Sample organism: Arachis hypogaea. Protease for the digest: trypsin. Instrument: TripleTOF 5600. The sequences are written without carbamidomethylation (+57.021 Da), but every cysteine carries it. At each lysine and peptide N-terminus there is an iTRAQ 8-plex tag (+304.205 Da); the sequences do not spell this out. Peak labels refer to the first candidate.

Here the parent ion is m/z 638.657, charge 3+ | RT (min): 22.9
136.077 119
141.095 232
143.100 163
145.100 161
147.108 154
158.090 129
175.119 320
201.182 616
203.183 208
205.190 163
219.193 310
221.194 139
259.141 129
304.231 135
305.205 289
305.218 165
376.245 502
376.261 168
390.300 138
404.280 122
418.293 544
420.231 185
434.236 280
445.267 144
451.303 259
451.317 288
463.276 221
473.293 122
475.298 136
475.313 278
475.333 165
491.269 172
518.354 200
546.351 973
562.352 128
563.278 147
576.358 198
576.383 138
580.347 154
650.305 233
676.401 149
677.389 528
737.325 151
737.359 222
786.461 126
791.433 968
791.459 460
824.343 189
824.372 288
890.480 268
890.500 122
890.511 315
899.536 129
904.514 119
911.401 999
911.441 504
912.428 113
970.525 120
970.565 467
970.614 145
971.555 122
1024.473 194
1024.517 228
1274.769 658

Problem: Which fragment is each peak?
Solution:
ion	m/z
y1	175.119
y4	434.236
y5	563.278
y6	650.305
y7	737.325
y8	824.372
y9	911.401
y10	1024.473
b1	418.293
b2	475.313
b3	546.351
b4	677.389
b5	791.433
b6	890.511
y1-NH3	158.090
y2-NH3	259.141
a1	390.300
a3	518.354

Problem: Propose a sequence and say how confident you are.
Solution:
  IGAMNVISSSSESATR | 99%